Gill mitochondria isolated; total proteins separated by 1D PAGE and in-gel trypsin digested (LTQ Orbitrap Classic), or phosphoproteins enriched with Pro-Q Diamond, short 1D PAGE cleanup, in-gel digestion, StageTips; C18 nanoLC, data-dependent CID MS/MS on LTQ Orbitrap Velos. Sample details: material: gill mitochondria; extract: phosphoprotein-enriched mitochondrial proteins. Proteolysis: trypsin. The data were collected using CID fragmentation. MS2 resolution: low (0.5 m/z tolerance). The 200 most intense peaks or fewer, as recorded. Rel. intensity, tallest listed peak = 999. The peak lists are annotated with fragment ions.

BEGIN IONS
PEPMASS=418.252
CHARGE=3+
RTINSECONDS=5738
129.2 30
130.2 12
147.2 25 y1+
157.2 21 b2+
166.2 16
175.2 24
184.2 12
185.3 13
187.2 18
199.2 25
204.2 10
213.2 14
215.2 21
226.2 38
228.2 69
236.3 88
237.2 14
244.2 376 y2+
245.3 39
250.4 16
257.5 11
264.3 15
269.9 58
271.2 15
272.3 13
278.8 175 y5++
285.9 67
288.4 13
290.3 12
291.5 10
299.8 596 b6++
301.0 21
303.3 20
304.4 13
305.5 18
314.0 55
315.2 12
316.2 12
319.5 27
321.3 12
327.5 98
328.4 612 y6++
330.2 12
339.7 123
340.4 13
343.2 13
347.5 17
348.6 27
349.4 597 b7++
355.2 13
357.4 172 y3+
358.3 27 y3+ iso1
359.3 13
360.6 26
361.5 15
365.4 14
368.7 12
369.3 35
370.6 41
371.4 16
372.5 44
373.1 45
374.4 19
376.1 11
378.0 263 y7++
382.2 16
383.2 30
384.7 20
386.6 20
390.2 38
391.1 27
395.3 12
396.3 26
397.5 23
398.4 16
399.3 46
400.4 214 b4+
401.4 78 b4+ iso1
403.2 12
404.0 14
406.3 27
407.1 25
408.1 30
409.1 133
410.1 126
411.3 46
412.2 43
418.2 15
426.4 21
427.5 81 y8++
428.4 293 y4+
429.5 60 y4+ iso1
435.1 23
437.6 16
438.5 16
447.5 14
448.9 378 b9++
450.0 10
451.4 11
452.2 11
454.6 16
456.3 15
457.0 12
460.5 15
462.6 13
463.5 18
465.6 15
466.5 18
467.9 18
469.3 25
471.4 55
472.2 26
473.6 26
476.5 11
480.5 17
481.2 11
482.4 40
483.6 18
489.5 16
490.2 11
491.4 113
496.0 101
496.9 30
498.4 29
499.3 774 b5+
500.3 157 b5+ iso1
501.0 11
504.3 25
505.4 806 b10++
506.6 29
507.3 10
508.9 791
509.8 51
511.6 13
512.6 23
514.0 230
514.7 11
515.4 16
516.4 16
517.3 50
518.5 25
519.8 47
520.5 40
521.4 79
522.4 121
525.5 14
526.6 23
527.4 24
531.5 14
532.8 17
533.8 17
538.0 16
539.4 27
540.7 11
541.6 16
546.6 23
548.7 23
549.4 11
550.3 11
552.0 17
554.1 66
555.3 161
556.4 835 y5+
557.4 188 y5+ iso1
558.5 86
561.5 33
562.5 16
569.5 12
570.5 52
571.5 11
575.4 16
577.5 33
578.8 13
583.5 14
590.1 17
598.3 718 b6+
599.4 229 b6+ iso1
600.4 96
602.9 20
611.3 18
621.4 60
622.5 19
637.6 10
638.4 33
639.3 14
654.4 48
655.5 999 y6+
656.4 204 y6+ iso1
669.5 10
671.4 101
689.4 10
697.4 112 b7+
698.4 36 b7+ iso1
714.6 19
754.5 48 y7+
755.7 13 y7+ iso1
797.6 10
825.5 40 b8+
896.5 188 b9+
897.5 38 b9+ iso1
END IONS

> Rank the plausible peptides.
VGGWVVVQAIPK
Assignment confidence: almost certain

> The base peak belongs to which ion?
Identity of m/z 655.5: y6+ - the last 6 residues (VQAIPK), charge 1+.

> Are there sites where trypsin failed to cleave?
The peptide contains none.